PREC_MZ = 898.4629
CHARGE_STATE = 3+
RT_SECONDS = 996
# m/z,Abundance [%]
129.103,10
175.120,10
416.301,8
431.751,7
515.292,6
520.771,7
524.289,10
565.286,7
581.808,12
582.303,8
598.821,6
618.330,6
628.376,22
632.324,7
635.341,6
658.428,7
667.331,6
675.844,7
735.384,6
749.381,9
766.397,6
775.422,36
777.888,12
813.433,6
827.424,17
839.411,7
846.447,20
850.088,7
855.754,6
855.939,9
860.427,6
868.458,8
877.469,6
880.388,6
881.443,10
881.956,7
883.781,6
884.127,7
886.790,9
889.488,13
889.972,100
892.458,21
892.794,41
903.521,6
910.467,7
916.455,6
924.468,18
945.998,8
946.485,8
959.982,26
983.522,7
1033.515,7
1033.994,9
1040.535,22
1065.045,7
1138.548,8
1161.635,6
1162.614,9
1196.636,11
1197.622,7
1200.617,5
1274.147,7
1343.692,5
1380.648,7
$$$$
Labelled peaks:
129.103	y(1)-H2O
431.751	b(7)++
515.292	b(4)
520.771	y(10)++
524.289	b(9)++
565.286	y(5)
581.808	b(10)++
598.821	y(12)++
628.376	b(5)
632.324	b(11)++
667.331	b(12)-NH3++
675.844	b(12)++
749.381	b(13)++
766.397	y(15)++
775.422	y(7)
777.888	b(14)++
827.424	b(15)++
846.447	y(8)
855.939	b(16)++
892.458	prec-H2O+++
892.794	prec-NH3+++
916.455	y(18)++
924.468	b(17)++
959.982	b(18)++
983.522	y(9)
1033.515	y(20)++
1040.535	y(10)
1065.045	b(20)++
1162.614	b(10)
1196.636	y(12)
1200.617	b(23)-H2O++
1274.147	b(24)++
1343.692	y(13)
Call: KRTEIPHANDTSFGVGHAPLSTTEK (secure, 99%)
Modified residues: none; Calculated monoisotopic mass: 2692.3569 Da; Backbone bonds with an ion: 15 of 24; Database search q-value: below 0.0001; Protein match: S-adenosylmethionine synthase (mat, P0CW63); Protein positions: 154-178; Neutral mass: 2692.367 Da
Probable co-eluting peptide: RNHLNPNYELEKLR [z=2] - y(1) 175.120, y(3) 416.301, b(5) 635.341, y(5) 658.428, b(9) 1138.548, y(9) 1161.635

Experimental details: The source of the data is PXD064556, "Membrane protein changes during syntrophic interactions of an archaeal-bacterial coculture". The study's record names Nitratidesulfovibrio vulgaris str. Hildenborough and Methanococcus maripaludis S2. Proteolysis was carried out with trypsin. These are HCD spectra acquired on Orbitrap Exploris 480.